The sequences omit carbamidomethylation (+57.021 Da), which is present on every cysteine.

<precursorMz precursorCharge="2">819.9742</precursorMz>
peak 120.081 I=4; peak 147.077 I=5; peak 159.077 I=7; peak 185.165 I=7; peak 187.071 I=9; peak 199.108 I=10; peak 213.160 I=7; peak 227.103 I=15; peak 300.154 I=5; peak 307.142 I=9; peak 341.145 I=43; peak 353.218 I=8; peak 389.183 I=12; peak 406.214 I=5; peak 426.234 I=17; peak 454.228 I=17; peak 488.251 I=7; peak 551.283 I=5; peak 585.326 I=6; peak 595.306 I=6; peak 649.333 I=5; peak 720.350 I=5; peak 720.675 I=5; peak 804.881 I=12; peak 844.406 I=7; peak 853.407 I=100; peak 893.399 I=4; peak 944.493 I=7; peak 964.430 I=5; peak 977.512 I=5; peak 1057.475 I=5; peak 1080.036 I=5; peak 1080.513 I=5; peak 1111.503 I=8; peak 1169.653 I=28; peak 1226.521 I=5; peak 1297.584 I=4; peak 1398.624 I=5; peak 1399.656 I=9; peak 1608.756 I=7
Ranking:
* VIASVPTLQALAEAGAK	60%
Matched peaks:
m/z 185.17: a2
m/z 213.16: b2
m/z 353.22: b4-H2O
m/z 585.33: y12^2
m/z 1169.65: y12
Probable second peptide in the scan: DAIPENLPPLTADFAEDKDVCK [z=3] - b2 187.07, b3 300.15, y2 307.14, y3 406.21, y5 649.33, y7 893.40, y9 1111.50, y12 1398.62, y14 1608.76

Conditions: The study examines the function of DivIVA-domain proteins of Mycobacterium smegmatis, here the interaction partners of Msm5083 in lipid biogenesis. Anti-FLAG immunoprecipitates from a strain expressing 3XFLAG-tagged Msm5083 and from a control strain carrying the empty 3XFLAG vector, both grown 12 h, were compared in four biological replicates each. Sample conditions: organism: Mycobacterium smegmatis; material: cell lysate immunoprecipitate; treatment: anti-FLAG pull-down; time: 12 h growth. Digestion protease: trypsin. Instrument: orbitrap, HCD.